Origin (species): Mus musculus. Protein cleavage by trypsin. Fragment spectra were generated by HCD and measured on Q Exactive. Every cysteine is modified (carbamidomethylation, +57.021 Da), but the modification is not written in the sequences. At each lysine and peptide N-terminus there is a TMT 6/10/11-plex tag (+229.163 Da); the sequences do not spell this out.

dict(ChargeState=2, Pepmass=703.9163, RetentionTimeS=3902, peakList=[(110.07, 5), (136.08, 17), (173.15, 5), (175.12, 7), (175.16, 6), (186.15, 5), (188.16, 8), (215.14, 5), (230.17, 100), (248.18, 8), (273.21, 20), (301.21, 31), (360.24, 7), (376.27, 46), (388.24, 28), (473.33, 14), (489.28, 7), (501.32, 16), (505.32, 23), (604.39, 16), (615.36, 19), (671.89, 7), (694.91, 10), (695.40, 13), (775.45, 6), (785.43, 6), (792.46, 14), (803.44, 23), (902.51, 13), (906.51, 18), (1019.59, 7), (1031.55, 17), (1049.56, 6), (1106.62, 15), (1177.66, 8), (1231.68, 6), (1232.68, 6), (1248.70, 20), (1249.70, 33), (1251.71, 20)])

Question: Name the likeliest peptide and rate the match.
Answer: ASLNSTVEK [99%]

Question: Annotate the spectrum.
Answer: {"cleaved tag": 230.17, "a1": 273.21, "b1": 301.21, "a2": 360.24, "y1": 376.27, "b2": 388.24, "a3": 473.33, "b3": 501.32, "y2": 505.32, "y3": 604.39, "b4": 615.36, "prec-H2O++": 694.91, "prec-NH3++": 695.40, "y5-NH3": 775.45, "b6-H2O": 785.43, "y5": 792.46, "b6": 803.44, "b7": 902.51, "y6": 906.51, "y7": 1019.59, "b8": 1031.55, "y8": 1106.62}